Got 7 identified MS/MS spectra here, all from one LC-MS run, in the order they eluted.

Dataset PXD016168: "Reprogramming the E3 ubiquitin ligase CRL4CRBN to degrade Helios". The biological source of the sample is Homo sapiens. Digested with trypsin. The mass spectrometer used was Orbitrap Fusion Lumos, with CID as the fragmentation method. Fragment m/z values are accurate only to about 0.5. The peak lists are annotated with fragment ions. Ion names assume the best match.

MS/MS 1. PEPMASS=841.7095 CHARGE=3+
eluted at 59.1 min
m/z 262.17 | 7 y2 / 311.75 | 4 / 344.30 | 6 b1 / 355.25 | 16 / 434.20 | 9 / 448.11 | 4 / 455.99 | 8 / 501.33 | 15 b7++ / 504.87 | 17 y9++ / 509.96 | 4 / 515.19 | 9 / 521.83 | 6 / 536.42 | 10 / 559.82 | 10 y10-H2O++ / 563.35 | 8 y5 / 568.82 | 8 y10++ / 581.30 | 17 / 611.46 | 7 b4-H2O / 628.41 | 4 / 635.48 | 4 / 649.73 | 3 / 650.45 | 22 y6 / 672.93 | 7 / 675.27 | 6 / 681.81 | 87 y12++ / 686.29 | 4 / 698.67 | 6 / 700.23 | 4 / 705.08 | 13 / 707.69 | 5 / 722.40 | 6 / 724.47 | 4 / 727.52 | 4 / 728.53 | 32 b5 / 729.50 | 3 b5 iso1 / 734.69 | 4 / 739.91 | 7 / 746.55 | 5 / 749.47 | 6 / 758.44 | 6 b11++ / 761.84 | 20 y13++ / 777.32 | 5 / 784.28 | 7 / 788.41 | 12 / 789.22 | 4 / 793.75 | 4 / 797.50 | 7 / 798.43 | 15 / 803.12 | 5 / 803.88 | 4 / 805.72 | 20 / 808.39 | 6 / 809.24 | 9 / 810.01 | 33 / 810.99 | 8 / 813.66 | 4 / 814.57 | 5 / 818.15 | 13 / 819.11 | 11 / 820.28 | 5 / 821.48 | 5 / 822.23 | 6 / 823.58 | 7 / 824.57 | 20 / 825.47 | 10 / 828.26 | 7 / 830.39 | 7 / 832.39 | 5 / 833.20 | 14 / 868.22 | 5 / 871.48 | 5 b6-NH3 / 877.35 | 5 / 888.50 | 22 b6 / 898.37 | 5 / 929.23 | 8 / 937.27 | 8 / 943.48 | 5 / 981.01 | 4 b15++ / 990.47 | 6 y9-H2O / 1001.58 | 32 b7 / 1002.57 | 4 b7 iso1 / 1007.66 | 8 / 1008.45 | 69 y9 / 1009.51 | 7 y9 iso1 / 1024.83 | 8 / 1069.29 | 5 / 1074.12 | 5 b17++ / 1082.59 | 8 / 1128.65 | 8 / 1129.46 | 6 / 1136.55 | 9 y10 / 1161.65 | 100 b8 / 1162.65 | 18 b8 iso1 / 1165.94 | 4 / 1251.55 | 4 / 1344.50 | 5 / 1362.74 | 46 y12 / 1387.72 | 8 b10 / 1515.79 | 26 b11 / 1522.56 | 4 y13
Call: (tmt)-NPSTVC(cam)LC(cam)PEQPTC(cam)SN(deam)ADSR
Chance of being right: 95%
Mods: a TMT 6/10/11-plex tag on the N-terminus, carbamidomethylation on C6, carbamidomethylation on C8, carbamidomethylation on C14 and deamidation on N16 | Formula: C97[13C]4H164N29[15N]O39S3 | Intensity explained: 54% | Bond coverage: 11 of 19 | Source protein: UPF0488 protein C8orf33 (C8orf33, Q9H7E9)

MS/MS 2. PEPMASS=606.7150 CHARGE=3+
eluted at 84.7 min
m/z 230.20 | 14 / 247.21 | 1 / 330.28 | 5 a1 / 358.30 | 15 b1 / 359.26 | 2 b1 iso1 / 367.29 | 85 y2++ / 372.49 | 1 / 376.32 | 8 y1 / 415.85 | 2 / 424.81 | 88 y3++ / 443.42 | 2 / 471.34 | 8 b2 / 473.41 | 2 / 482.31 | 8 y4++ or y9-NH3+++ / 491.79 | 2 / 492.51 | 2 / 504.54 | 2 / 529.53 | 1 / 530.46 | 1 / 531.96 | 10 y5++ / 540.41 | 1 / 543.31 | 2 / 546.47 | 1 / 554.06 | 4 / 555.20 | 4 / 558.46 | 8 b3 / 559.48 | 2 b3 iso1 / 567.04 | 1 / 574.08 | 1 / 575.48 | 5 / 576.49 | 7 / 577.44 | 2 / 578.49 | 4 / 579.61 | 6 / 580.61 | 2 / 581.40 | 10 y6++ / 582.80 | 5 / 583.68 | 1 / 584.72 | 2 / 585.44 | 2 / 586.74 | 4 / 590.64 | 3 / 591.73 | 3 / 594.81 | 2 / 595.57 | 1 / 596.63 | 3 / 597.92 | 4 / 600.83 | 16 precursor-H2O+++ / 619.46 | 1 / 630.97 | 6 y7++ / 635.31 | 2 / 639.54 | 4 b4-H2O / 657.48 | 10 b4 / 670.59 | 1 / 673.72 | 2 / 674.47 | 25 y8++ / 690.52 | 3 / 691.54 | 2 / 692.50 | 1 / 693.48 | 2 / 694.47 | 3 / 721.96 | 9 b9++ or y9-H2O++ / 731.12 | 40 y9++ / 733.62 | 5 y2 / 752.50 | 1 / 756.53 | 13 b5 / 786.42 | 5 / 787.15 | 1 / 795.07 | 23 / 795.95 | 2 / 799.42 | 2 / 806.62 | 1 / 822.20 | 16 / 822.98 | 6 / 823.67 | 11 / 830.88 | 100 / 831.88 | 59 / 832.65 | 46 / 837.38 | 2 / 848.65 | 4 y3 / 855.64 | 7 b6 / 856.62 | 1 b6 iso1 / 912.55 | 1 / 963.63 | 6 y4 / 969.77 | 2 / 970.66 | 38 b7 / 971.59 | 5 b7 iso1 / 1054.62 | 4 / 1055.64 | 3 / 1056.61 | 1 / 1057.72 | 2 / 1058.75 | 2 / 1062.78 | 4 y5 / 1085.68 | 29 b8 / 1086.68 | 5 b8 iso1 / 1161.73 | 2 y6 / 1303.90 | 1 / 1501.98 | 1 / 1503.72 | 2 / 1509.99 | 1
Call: (tmt)-QLSVVVDDK(tmt)K(tmt)
Chance of being right: 99%
Mods: a TMT 6/10/11-plex tag on the N-terminus, a TMT 6/10/11-plex tag on K9 and a TMT 6/10/11-plex tag on K10 | Formula: C73[13C]12H147N16[15N]3O23 | Intensity explained: 53% | Bond coverage: 9 of 9 | Source protein: DNA (cytosine-5)-methyltransferase 1 (DNMT1, P26358)

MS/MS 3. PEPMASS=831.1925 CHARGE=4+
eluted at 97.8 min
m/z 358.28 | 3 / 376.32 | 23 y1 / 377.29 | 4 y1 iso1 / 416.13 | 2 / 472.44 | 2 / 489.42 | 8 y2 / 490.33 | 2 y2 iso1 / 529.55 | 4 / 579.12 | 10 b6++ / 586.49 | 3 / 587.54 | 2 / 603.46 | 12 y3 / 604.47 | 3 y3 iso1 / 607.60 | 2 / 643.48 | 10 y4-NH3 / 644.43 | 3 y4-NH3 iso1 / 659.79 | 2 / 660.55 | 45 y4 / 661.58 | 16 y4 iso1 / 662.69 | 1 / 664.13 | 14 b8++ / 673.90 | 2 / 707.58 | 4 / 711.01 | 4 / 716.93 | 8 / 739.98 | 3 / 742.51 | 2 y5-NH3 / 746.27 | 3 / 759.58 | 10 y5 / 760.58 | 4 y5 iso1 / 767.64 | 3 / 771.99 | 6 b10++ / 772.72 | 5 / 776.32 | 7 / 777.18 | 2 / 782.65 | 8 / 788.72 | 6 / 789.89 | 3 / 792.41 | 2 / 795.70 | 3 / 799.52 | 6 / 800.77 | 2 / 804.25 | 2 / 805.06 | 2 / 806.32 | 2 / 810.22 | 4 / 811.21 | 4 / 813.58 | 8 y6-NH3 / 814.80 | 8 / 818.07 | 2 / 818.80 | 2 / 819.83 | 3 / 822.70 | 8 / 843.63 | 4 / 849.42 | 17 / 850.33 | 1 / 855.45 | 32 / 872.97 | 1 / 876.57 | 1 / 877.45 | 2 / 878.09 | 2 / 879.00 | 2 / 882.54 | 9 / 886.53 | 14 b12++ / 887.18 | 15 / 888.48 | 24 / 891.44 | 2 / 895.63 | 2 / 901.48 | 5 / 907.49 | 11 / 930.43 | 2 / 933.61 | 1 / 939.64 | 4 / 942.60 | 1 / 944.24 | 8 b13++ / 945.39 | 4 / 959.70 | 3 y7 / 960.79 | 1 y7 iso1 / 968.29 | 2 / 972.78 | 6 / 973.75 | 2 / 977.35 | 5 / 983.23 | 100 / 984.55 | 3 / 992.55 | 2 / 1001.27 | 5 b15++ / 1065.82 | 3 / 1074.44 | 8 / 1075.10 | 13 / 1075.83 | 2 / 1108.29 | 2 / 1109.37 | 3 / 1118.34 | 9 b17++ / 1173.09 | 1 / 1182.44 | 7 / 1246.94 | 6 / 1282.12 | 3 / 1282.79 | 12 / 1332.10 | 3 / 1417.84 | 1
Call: (tmt)-QK(tmt)PMNVGLSETQN(deam)GGM(ox)SQEAVGNIK(tmt)
Chance of being right: 90%
Mods: a TMT 6/10/11-plex tag on the N-terminus, a TMT 6/10/11-plex tag on K2, deamidation on N13, oxidation on M16 and a TMT 6/10/11-plex tag on K25 | Formula: C131[13C]12H240N35[15N]3O47S2 | Intensity explained: 33% | Bond coverage: 13 of 24 | Source protein: ATP-dependent RNA helicase DDX18 (DDX18, Q9NVP1)

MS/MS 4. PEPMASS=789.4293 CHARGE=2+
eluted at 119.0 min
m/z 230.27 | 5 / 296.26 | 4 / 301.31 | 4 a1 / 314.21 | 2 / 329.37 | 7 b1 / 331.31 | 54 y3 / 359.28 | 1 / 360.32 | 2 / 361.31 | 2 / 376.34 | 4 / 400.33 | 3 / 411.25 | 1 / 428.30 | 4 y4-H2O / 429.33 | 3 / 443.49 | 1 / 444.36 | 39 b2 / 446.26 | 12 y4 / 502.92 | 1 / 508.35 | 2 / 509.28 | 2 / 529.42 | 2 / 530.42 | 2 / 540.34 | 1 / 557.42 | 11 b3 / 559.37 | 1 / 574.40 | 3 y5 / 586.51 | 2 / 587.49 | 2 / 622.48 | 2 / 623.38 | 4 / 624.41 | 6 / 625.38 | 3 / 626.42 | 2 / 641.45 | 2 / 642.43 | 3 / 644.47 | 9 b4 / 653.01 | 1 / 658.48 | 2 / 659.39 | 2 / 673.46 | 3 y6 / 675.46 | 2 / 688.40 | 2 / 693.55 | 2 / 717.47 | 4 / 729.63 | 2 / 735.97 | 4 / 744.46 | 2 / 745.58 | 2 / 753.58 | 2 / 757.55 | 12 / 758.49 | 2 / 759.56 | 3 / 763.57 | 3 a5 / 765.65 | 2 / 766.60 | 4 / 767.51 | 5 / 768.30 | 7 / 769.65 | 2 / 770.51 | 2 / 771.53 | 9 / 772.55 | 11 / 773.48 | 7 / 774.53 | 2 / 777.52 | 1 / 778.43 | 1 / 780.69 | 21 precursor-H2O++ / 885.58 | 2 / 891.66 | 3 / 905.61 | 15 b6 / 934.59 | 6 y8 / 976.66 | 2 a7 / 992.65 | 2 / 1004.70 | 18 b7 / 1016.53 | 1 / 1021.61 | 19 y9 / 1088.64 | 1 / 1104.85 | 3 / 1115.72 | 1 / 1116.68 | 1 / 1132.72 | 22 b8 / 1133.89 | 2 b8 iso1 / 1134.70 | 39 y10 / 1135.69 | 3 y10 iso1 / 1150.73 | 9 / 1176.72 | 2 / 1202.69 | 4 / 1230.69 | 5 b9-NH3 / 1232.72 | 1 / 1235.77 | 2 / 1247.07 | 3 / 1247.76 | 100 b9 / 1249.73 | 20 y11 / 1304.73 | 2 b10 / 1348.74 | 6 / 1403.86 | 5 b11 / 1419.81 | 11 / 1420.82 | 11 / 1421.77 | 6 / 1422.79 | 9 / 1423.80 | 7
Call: (tmt)-VDISFNVQN(deam)GVR
Chance of being right: 99%
Mods: a TMT 6/10/11-plex tag on the N-terminus and deamidation on N9 | Formula: C66[13C]4H113N18[15N]O22 | Intensity explained: 63% | Bond coverage: 10 of 11 | Source protein: Terminal nucleotidyltransferase 4B (TENT4B, Q8NDF8)

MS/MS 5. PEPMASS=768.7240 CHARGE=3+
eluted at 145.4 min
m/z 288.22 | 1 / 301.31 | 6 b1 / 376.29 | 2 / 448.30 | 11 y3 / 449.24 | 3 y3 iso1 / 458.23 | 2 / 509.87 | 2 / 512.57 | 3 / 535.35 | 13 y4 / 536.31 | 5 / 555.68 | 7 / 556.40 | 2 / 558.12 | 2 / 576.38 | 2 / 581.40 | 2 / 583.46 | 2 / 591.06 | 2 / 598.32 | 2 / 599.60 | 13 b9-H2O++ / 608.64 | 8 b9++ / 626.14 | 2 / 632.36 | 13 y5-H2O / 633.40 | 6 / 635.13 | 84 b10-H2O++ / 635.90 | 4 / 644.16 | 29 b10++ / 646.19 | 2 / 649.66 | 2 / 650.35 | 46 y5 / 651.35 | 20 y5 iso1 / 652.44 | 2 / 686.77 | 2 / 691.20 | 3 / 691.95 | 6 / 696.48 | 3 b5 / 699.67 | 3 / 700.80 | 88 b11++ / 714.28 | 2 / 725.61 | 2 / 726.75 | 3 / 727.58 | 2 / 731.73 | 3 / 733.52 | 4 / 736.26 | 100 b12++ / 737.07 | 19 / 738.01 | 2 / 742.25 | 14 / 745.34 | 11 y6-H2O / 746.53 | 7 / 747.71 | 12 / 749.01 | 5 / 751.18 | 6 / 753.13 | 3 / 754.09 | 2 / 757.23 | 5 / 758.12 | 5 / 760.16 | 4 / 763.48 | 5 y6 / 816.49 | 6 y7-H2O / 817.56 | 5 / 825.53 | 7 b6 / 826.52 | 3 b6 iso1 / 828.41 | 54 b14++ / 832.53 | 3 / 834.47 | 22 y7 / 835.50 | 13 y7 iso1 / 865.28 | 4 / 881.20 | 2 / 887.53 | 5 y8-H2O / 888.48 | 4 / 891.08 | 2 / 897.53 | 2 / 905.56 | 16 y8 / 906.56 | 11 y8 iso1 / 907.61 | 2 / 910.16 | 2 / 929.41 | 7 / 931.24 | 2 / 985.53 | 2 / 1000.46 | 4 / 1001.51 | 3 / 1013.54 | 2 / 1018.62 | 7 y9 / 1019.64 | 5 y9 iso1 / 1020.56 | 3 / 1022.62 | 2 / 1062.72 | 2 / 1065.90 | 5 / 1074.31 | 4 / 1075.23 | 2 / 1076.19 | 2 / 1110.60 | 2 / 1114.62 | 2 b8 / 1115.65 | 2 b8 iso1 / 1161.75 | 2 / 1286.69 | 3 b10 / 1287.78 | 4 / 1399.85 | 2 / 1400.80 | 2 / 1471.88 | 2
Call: (tmt)-APGQLEC(cam)ETAIAALN(deam)SC(cam)LR
Chance of being right: 95%
Mods: a TMT 6/10/11-plex tag on the N-terminus, carbamidomethylation on C7, deamidation on N15 and carbamidomethylation on C17 | Formula: C93[13C]4H163N26[15N]O33S2 | Intensity explained: 72% | Bond coverage: 12 of 18 | Source protein: Talin-1 (TLN1, Q9Y490)

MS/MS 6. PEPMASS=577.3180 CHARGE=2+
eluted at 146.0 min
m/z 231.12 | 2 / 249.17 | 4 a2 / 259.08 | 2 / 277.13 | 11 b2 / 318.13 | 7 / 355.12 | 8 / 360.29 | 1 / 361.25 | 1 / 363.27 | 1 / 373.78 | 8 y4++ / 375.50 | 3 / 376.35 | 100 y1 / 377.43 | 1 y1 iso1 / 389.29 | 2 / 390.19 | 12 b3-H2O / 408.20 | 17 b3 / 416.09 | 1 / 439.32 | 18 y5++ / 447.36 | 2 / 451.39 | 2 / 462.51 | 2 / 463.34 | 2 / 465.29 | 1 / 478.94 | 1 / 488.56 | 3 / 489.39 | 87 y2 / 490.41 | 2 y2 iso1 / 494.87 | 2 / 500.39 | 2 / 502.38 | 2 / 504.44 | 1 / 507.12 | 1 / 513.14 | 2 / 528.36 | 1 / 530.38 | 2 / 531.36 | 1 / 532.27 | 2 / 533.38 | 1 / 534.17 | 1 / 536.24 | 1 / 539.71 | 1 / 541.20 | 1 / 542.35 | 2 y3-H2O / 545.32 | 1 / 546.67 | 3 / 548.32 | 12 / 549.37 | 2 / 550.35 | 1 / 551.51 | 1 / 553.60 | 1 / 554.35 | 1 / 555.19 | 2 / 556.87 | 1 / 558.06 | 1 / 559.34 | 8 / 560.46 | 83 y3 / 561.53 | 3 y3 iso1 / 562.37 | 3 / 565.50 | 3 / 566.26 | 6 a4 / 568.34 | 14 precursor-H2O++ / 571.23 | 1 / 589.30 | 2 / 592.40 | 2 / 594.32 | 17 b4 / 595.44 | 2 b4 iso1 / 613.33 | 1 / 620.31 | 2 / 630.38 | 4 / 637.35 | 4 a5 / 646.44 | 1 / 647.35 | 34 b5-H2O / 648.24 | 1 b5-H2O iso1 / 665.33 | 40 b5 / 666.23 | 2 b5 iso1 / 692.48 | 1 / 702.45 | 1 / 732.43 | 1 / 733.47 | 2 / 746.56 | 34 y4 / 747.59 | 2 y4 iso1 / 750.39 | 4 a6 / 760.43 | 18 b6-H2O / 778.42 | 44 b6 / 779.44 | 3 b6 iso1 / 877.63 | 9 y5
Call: EFMWALK(tmt)
Chance of being right: 99%
Mods: a TMT 6/10/11-plex tag on K7 | Formula: C53[13C]4H85N10[15N]O12S | Intensity explained: 82% | Bond coverage: 5 of 6 | Source protein: Myotrophin (MTPN, P58546)

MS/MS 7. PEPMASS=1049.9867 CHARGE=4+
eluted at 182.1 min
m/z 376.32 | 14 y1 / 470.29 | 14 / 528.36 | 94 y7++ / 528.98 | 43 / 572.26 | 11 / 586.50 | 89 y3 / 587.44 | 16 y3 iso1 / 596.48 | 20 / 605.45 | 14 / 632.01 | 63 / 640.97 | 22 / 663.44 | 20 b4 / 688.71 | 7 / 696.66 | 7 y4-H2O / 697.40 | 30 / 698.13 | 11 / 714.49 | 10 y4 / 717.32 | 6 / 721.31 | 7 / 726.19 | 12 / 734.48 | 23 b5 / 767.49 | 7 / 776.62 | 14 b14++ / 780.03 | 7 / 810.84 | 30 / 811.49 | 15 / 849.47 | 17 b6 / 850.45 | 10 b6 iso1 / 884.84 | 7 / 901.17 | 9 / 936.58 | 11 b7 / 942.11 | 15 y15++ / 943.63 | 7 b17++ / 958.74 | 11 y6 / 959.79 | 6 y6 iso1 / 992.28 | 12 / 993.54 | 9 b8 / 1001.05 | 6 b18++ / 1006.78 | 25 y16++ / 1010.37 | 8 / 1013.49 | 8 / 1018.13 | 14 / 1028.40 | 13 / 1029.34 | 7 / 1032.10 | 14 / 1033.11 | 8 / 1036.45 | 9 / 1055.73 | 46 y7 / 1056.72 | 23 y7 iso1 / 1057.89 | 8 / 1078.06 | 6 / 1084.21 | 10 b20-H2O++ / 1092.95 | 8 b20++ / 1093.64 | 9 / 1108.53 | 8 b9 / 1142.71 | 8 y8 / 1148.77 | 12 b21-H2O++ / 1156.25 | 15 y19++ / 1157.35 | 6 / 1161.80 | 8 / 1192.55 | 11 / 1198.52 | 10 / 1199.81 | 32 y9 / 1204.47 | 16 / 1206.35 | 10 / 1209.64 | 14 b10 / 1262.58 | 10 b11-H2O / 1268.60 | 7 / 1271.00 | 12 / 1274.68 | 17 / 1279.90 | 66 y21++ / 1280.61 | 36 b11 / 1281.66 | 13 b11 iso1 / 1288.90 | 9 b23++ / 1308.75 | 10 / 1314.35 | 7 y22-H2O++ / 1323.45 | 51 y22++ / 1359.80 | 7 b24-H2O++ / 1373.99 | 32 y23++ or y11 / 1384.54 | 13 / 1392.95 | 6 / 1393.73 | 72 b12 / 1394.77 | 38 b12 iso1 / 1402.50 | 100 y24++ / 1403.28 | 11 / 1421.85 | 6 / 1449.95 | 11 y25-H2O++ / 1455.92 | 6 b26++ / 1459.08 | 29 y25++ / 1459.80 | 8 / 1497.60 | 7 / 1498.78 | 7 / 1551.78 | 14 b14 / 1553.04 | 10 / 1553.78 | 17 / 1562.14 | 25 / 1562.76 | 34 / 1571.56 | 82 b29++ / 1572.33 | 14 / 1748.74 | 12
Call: (tmt)-C(cam)SSVADSGDTAIGTSC(cam)SDIAEDFC(cam)SSSGSPPFQPIK(tmt) at M+1
Chance of being right: 99%
Mods: a TMT 6/10/11-plex tag on the N-terminus, carbamidomethylation on C1, carbamidomethylation on C16, carbamidomethylation on C24 and a TMT 6/10/11-plex tag on K36 | Formula: C169[13C]8H277N43[15N]2O66S3 | Intensity explained: 61% | Bond coverage: 24 of 35 | Source protein: Centrosomal protein of 85 kDa (CEP85, Q6P2H3)